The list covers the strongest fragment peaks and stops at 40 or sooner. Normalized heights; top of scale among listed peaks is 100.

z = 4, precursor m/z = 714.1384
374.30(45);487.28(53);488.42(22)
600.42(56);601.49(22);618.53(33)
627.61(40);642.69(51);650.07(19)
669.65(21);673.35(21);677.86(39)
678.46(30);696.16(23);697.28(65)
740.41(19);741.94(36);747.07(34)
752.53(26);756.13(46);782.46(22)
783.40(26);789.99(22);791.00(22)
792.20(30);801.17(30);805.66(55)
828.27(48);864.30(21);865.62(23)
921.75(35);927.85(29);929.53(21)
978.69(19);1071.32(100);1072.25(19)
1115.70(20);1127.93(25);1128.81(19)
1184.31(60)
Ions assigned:
374.30,y3
487.28,y4
488.42,y4 isotope
600.42,y5
601.49,y5 isotope
627.61,b11^2
677.86,b12^2
747.07,b14-H2O^2
756.13,b14^2
801.17,y15^2
805.66,b15^2
828.27,y7
927.85,b17^2
929.53,y8
1071.32,b20^2
1115.70,y10
1127.93,b21^2
1184.31,b22^2
ID: IEGVLHEFQSITGVVEDATDIILNLK
Match confidence: 0.90
PTMs: none
Explained intensity: 55%
Bond coverage: 12 of 25
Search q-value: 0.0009

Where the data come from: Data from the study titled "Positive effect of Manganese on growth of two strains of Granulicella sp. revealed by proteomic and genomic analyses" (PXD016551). Taxonomy: Granulicella sp. Conditions of this sample: strain: WH15; genome: CP042596; material: cells (cytosolic protein extract); time: day 4 of growth; medium: PSYL5 medium. Enzymatic digestion was performed using trypsin. Spectra were acquired by CID fragmentation; the instrument was LTQ Orbitrap Velos. Low-resolution MS/MS; allow 0.5 m/z on fragment masses.